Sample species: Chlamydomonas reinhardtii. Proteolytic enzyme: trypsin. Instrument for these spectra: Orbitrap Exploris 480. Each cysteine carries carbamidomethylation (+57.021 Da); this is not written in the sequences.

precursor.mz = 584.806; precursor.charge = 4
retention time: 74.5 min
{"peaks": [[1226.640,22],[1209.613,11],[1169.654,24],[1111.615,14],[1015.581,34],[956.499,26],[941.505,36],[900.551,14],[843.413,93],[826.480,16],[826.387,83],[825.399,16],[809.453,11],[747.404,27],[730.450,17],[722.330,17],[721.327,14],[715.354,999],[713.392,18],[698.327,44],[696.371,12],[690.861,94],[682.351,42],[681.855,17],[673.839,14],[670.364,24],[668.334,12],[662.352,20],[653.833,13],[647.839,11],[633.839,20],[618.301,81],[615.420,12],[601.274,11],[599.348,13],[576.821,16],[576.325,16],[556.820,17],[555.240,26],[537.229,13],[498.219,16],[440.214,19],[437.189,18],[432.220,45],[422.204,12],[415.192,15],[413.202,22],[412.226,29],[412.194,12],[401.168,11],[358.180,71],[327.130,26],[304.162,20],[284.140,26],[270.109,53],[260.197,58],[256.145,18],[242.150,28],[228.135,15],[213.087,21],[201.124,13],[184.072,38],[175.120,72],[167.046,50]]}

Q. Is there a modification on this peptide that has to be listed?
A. Yes. What should be reported: deamidation on N3.

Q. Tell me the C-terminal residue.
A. R (arginine).

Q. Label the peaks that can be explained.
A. y1 175.120 | y2 304.162 | y3 432.220 | y4 618.301 | y5 715.354 | y5 2+ 358.180 | y6 843.413 | y7 956.499 | b3 270.109 | b4 327.130 | b5 440.214 | b6 555.240 | b11 2+ 576.325 | b13 2+ 690.861 | b14 2+ 747.404 | y3-NH3 415.192 | y4-NH3 601.274 | y5-NH3 698.327 | y6-H2O 825.399 | y6-NH3 826.387 | y6-H2O 2+ 413.202 | b6-H2O 537.229 | b13-H2O 2+ 681.855 | b13-NH3 2+ 682.351 | internal PN(deam) 213.087 | internal LN 228.135 | internal IQ 242.150 | internal PW-CO 256.145 | internal PW 284.140 | internal N(deam)GLD 401.168 | internal PN(deam)GLD 498.219 | b11 2+ isotope 576.821

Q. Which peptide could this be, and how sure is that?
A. GPN(deam)GLDLNKLKNDIQPWQER
Probability correct: 95%

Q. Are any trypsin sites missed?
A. 2, located after K9 and K11.

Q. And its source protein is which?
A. Photosystem II CP43 reaction center protein (psbC, P10898), residues 359 to 378.

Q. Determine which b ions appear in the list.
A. b3, b4, b5, b6, b11, b13 and b14.

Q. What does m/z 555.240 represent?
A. m/z: 555.240 | Ion: b6 | Description: the first 6 residues (GPNGLD), charge 1+